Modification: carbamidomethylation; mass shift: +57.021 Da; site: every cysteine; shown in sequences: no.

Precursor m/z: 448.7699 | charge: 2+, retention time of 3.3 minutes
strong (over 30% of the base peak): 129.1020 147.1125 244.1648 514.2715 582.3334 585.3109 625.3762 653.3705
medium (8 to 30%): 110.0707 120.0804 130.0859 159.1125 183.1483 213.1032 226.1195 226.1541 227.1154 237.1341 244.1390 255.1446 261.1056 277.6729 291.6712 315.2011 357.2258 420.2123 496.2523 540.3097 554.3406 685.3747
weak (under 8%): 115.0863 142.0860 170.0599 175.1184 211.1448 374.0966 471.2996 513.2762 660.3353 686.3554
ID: SRLPQAPK (confidence 0.98)
Molecular formula: C39H69N13O11
Calculated mass: 895.5240 Da
Error: +1.4 ppm
Explained intensity: 65%
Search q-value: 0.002
Residues the ladder does not order: S1-R2, P4-Q5
What each peak is: 129.1020 = y1-H2O, 130.0859 = y1-NH3, 147.1125 = y1, 183.1483 = internal-LP-CO, 211.1448 = internal-LP, 226.1195 = internal-PQ, 226.1541 = y2-H2O, 227.1154 = b2-NH3, 244.1390 = b2, 244.1648 = y2, 291.6712 = b5^2, 315.2011 = y3, 357.2258 = b3, 540.3097 = y5, 554.3406 = a5, 582.3334 = b5, 625.3762 = a6, 653.3705 = b6

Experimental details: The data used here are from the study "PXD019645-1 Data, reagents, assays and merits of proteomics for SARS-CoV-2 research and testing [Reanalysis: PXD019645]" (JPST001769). Proteins were cut into peptides with trypsin. Mass spectrometer: Orbitrap Fusion Lumos.